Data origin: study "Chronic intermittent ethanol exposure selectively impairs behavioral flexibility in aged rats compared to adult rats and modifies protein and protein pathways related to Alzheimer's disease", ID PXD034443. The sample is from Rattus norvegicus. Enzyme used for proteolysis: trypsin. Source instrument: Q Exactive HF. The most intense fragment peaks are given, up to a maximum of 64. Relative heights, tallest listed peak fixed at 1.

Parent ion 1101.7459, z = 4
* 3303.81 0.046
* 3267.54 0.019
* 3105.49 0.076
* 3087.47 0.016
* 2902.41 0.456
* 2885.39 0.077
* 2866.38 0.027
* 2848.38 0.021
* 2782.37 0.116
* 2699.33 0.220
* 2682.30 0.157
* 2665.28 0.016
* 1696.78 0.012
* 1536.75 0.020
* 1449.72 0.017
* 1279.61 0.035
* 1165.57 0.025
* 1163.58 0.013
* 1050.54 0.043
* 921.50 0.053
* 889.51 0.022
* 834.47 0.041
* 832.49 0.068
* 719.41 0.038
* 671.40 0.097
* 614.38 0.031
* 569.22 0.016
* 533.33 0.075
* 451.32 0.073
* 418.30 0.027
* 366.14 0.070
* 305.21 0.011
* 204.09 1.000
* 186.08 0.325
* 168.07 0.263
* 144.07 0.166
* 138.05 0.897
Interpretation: [TMTpro]-LDWLGN[Glycan:HexNAc6Hex3]C[Carbamidomethyl]SGLNDESYGYK[TMTpro] (confidence 90%)
Modified residues: a TMTpro tag on the N-terminus, an N-glycan of composition HexNAc6Hex3 on N6, carbamidomethylation on C7 and a TMTpro tag on K18
Chemical formula: C173[13C]14H289N31[15N]4O83S
Matched intensity: 89%
Bonds covered: 16 of 17
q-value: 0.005
Protein: Sodium/potassium-transporting ATPase subunit beta-1 (Atp1b1, P07340)
Residues: 153-170
Identified fragments:
- y1, 451.32
- y2, 614.38
- y3, 671.40
- y4, 834.47
- y5, 921.50
- y6, 1050.54
- y7, 1165.57
- y8, 1279.61
- y10, 1449.72
- y11, 1536.75
- y12, 1696.78
- b1, 418.30
- b2, 533.33
- b3, 719.41
- b4, 832.49
- b5, 889.51
- b7, 1163.58
- HexNAc fragment oxonium, 138.05
- HexNAc fragment oxonium, 144.07
- HexNAc-2H2O oxonium, 168.07
- HexNAc-H2O oxonium, 186.08
- HexNAc oxonium, 204.09
- HexHexNAc oxonium, 366.14
- Y0, 2699.33
- Y1, 2902.41
- Y2, 3105.49
- Y3, 3267.54
- whole tag, 305.21